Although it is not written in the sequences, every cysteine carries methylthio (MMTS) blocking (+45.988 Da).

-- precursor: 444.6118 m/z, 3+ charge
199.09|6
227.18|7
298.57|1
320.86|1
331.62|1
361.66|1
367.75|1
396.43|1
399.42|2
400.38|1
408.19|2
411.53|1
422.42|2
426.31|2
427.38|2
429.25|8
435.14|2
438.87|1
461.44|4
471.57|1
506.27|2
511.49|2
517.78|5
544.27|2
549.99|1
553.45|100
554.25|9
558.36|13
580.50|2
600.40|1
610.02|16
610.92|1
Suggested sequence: ILALALHPGWLK
Assignment confidence: fairly confident
Formula: C66H106N16O13
Mass error: +0.8 ppm
Protein match: C-factor (BEMITA_LOCUS12832, A0A9P0ANV5)
Residues: 192-203
Protein's organism: Bemisia tabaci
Measured neutral mass: 1330.814 Da
Residues whose order the peaks leave open: A5-K12
Fragment ions: 199.09 = a2+ | 227.18 = b2+ | 429.25 = y3-NH3+ | 461.44 = y8++ | 517.78 = y9++ | 553.45 = y10++ | 610.02 = y11++

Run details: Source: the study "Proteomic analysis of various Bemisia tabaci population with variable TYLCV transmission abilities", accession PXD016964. Sample source (organism): Bemisia tabaci. The sample: material: whole adult insects; medium: cotton seedlings. Digest: trypsin. The measurements were made on LTQ Orbitrap Velos. Fragment m/z values are accurate only to about 0.5.